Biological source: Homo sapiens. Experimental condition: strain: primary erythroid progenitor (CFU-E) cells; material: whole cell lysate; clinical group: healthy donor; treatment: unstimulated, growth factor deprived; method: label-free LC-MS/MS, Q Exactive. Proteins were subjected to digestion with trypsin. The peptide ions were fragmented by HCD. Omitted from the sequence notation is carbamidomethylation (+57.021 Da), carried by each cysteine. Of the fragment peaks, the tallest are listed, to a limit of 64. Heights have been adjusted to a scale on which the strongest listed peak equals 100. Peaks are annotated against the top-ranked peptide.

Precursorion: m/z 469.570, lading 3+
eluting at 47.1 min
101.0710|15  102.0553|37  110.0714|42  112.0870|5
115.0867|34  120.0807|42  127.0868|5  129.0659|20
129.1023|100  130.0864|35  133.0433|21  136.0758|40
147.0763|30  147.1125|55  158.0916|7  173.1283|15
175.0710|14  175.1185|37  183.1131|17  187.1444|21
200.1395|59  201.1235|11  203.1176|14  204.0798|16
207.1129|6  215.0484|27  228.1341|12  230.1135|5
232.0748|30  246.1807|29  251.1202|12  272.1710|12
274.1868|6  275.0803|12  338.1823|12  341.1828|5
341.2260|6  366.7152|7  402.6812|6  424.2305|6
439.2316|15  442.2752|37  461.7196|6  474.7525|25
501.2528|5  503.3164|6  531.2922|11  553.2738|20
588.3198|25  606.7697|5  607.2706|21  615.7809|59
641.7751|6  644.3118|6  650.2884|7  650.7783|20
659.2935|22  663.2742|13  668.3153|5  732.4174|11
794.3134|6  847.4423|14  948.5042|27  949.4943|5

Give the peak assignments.
| m/z | ion |
|---|---|
| 147.1125 | y1 |
| 246.1807 | y2 |
| 503.3164 | y4 |
| 732.4174 | y6 |
| 366.7152 | y6++ |
| 847.4423 | y7 |
| 424.2305 | y7++ |
| 948.5042 | y8 |
| 474.7525 | y8++ |
| 531.2922 | y9++ |
| 588.3198 | y10++ |
| 232.0748 | b2 |
| 129.1023 | y1-H2O |
| 130.0864 | y1-NH3 |
| 204.0798 | a2 |
| 101.0710 | immonium Q |
| 102.0553 | immonium E |
| 133.0433 | immonium C(cam) |

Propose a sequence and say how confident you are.
ACNLTDTQKEVK
Assignment confidence: confident

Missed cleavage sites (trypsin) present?
Missed cleavages: 1; C-terminal to K9.

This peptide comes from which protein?
Lysine-specific demethylase 3B (KDM3B, Q7LBC6), residues 1356 to 1367.

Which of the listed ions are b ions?
b2.